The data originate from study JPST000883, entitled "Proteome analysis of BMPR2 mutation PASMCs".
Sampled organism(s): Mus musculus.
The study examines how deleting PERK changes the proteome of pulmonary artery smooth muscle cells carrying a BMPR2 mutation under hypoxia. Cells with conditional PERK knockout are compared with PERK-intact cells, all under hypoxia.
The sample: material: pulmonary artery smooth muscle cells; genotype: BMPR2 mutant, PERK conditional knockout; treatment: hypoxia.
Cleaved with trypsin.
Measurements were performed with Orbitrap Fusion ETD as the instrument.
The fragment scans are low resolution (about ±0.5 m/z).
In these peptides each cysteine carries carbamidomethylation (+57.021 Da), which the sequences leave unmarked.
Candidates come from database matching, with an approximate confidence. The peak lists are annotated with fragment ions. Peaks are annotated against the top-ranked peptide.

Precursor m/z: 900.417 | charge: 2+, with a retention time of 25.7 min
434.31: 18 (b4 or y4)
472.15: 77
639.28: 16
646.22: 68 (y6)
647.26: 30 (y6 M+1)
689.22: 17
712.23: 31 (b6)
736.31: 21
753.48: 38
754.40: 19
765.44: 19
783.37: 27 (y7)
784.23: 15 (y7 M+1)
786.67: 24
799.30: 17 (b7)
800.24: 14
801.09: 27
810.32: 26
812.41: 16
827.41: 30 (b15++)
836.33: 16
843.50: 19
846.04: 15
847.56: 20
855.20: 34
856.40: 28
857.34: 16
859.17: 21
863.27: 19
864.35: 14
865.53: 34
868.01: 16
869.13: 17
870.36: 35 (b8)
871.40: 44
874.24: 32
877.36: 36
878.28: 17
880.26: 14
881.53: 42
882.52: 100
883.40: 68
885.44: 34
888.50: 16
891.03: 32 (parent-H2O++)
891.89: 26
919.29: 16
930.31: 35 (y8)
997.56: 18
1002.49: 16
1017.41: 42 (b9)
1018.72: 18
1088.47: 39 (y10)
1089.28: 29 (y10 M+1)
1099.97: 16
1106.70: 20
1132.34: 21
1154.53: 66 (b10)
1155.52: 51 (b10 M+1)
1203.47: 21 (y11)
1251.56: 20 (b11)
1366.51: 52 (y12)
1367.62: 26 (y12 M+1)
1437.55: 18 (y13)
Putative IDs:
1. AKYAYDSAFHPDTGEK, probability 0.99
Molecular formula: C81H114N20O27; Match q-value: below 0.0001